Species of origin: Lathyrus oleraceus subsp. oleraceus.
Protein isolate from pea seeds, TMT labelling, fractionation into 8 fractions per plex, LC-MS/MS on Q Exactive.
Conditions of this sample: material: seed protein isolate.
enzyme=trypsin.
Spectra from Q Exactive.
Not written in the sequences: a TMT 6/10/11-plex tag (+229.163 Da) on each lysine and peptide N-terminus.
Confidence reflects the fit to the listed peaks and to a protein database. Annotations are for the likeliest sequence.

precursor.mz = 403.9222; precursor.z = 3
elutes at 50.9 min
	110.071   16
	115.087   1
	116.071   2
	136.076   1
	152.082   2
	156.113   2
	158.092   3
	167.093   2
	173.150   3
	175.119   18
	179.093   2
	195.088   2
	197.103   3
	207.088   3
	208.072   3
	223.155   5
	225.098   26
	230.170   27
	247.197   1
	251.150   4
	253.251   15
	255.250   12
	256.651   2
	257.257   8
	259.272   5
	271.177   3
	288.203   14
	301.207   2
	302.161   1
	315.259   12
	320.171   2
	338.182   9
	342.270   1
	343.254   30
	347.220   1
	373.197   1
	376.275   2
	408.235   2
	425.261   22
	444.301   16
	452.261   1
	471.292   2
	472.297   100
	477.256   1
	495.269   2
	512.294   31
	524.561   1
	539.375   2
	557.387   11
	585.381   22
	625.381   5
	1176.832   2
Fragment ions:
  175.119 y1
  288.203 y2
  425.261 y3
  512.294 y4
  256.651 y4++
  625.381 y5
  343.254 b1
  472.297 b2
  585.381 b3
  158.092 y1-NH3
  271.177 y2-NH3
  408.235 y3-NH3
  495.269 y4-NH3
  315.259 a1
  444.301 a2
  557.387 a3
  197.103 SH-CO internal
  207.088 SH-H2O internal
  223.155 HI-CO internal
  225.098 SH internal
  251.150 HI internal
  320.171 LSH-H2O internal
  338.182 LSH internal
  110.071 immonium H
  230.170 intact tag
Sequence: IELLSHIR
Certainty: 99%
Modified residues: only the fixed ones | Precursor mass error: +0.3 ppm | Matched intensity: 84% | Bond coverage: 7 of 7 | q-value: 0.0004 | Measured neutral mass: 1208.745 Da | Residues whose order the peaks leave open: none